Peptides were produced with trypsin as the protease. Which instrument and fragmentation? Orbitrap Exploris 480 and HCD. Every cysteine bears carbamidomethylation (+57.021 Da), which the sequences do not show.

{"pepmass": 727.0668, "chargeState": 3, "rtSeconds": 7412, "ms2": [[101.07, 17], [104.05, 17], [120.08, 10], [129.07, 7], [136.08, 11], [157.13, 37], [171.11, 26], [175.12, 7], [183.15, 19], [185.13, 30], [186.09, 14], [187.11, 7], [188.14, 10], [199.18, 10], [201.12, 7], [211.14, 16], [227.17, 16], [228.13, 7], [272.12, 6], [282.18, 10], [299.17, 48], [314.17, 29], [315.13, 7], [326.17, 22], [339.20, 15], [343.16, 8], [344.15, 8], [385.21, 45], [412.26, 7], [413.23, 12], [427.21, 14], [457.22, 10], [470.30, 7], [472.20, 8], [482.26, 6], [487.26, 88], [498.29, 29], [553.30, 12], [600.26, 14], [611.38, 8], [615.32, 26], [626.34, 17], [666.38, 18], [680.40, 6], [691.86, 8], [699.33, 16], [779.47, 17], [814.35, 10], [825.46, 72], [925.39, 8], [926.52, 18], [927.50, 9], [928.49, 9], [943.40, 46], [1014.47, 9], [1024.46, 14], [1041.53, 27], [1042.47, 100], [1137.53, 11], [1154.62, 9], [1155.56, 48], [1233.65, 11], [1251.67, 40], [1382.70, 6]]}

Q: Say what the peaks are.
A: [(175.12, "y1"), (487.26, "y5"), (615.32, "y6"), (825.46, "y8"), (413.23, "y8^2"), (1041.53, "y10"), (1154.62, "y11"), (1251.67, "y12"), (626.34, "y12^2"), (1382.70, "y13"), (691.86, "y13^2"), (185.13, "b2"), (314.17, "b3"), (385.21, "b4"), (498.29, "b5"), (611.38, "b6"), (1233.65, "y12-18"), (680.40, "b7-18"), (779.47, "b8-18"), (157.13, "a2"), (470.30, "a5"), (129.07, "int AG"), (183.15, "int PL-28"), (187.11, "int SV"), (199.18, "int IL-28"), (201.12, "int LS"), (211.14, "int PL"), (227.17, "int IL"), (326.17, "int PLD"), (339.20, "int PLQ"), (101.07, "imm Q"), (104.05, "imm M")]

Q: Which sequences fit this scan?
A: AIEAILSVMPLDTPLQPSAGR 99%

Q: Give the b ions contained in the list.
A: b2, b3, b4, b5 and b6.